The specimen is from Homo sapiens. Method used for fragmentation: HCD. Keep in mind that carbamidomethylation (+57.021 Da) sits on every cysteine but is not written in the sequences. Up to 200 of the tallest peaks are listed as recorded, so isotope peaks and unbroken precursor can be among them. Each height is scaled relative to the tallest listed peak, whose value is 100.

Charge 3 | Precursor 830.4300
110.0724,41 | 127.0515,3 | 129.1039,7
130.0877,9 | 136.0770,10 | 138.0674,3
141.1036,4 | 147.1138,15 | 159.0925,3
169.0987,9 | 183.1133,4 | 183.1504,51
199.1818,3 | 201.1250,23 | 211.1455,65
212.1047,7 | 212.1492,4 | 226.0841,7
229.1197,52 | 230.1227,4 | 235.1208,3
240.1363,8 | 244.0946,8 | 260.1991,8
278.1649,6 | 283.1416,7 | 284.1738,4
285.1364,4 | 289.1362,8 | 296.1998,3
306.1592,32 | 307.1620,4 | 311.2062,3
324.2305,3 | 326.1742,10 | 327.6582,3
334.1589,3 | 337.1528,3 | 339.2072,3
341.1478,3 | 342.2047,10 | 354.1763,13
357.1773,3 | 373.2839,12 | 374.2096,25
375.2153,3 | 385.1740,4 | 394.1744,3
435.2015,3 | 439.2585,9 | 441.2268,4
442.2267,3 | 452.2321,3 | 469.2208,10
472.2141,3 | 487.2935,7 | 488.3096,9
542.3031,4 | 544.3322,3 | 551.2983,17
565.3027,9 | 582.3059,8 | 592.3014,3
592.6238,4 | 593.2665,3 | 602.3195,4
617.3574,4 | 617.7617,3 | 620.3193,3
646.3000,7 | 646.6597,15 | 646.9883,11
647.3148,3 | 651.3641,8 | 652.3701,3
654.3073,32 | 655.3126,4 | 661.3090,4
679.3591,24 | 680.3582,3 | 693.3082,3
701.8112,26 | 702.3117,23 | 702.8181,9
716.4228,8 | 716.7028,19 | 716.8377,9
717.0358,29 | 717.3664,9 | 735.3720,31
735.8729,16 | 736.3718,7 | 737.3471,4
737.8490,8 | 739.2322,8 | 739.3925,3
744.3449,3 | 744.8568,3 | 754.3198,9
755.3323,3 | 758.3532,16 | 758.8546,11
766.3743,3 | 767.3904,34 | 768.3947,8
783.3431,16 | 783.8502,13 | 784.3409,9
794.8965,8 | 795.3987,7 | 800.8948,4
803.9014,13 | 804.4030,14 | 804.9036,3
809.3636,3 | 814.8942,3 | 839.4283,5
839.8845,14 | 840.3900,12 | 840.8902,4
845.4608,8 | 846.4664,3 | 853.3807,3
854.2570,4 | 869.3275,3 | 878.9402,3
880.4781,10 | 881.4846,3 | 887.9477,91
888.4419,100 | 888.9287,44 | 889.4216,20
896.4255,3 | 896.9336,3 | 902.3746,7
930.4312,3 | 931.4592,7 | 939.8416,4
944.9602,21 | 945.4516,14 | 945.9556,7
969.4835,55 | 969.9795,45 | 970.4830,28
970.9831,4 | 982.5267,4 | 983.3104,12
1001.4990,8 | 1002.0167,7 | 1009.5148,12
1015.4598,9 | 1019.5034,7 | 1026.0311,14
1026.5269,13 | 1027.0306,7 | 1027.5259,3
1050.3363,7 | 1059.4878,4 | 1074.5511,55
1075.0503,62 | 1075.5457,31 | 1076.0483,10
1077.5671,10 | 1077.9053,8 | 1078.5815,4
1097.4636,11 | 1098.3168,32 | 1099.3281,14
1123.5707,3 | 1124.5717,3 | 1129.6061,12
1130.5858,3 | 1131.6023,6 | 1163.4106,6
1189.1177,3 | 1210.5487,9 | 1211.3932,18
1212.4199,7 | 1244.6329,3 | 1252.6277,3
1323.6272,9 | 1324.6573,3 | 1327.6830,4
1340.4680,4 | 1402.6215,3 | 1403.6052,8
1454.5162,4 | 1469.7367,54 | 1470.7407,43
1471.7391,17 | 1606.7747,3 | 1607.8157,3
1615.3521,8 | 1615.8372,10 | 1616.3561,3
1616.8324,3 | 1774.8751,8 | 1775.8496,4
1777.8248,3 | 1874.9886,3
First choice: LDLPLYPAHPQDFHEVEDLIK (highly likely)
Mods: none
Chemical formula: C116H173N27O34
Explained intensity: 53%
Backbone bonds with an ion: 18 of 20
Protein match: Phenazine biosynthesis-like domain-containing protein (PBLD, P30039)
Measured neutral mass: 2488.268 Da
Ions assigned: 110.0724 [Imm-H]; 129.1039 [y1-H2O+]; 130.0877 [y1-NH3+]; 136.0770 [Imm-Y]; 147.1138 [y1+]; 201.1250 [a2+]; 229.1197 [b2+]; 230.1227 [b2+ isotope]; 260.1991 [y2+]; 306.1592 [int PAH]; 307.1620 [int PAH isotope]; 324.2305 [int LPL]; 326.1742 [int DLP]; 341.1478 [int PQD]; 342.2047 [b3+]; 373.2839 [y3+]; 374.2096 [int PLY]; 375.2153 [int PLY isotope]; 439.2585 [b4+]; 469.2208 [int YPAH]; 487.2935 [int LPLY]; 488.3096 [y4+]; 542.3031 [int PLYPA]; 565.3027 [y9++]; 617.3574 [y5+]; 646.3000 [int PAHPQD]; 679.3591 [int PLYPAH]; 680.3582 [int PLYPAH isotope]; 716.4228 [y6+]; 716.7028 [y18+++]; 717.0358 [y18+++ isotope]; 717.3664 [y18+++ 2nd isotope]; 735.3720 [y12++]; 735.8729 [y12++ isotope]; 736.3718 [y12++ 2nd isotope]; 754.3198 [int PQDFHE]; 794.8965 [y13-H2O++]; 795.3987 [y13-H2O++ isotope]; 803.9014 [y13++]; 804.4030 [y13++ isotope]; 804.9036 [y13++ 2nd isotope]; 839.4283 [y14++]; 845.4608 [y7+]; 846.4664 [y7+ isotope]; 887.9477 [y15++]; 888.4419 [y15++ isotope]; 969.4835 [y16++]; 969.9795 [y16++ isotope]; 970.4830 [y16++ 2nd isotope]; 970.9831 [y16++ 3rd isotope]; 982.5267 [y8+]; 1001.4990 [b17++]; 1026.0311 [y17++]; 1026.5269 [y17++ isotope]; 1027.0306 [y17++ 2nd isotope]; 1027.5259 [y17++ 3rd isotope]; 1074.5511 [y18++]; 1075.0503 [y18++ isotope]; 1075.5457 [y18++ 2nd isotope]; 1076.0483 [y18++ 3rd isotope]; 1129.6061 [y9+]; 1244.6329 [y10+]; 1469.7367 [y12+]; 1470.7407 [y12+ isotope]; 1471.7391 [y12+ 2nd isotope]; 1774.8751 [y15+]